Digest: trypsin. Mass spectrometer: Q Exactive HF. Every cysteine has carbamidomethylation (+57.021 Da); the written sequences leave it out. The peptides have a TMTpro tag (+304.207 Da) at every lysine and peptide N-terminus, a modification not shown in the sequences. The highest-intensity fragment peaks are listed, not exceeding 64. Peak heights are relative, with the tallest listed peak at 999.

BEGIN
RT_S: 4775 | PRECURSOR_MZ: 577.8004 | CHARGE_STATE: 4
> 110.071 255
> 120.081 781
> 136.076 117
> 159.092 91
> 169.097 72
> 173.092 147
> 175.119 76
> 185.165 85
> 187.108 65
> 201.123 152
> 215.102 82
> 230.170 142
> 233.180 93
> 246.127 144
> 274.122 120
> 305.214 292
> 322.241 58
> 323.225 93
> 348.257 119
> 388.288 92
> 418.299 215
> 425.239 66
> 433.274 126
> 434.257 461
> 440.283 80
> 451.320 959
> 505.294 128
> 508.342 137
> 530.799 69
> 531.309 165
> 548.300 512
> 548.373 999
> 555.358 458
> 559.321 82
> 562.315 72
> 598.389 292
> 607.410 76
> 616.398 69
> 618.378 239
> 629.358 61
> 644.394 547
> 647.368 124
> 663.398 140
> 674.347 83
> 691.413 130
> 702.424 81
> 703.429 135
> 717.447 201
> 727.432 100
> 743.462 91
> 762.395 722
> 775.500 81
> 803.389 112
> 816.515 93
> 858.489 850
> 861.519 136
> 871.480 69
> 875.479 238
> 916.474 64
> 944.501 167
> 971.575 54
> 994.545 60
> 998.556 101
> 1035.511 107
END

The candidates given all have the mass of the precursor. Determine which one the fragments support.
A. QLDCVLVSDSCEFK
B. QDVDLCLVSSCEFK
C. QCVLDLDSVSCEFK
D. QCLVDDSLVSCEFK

Chosen: B (QDVDLCLVSSCEFK). Number of matched b and y ions: 4 for A, 9 for B, 4 for C and 5 for D.

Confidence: 99%
Fragment ions: y(1) at 451.320, y(2) at 598.389, y(3) at 727.432, b(1) at 433.274, b(2) at 548.300, b(3) at 647.368, b(4) at 762.395, b(5) at 875.479, b(6) at 1035.511, b(3)-H2O at 629.358, immonium F at 120.081, tag ion at 305.214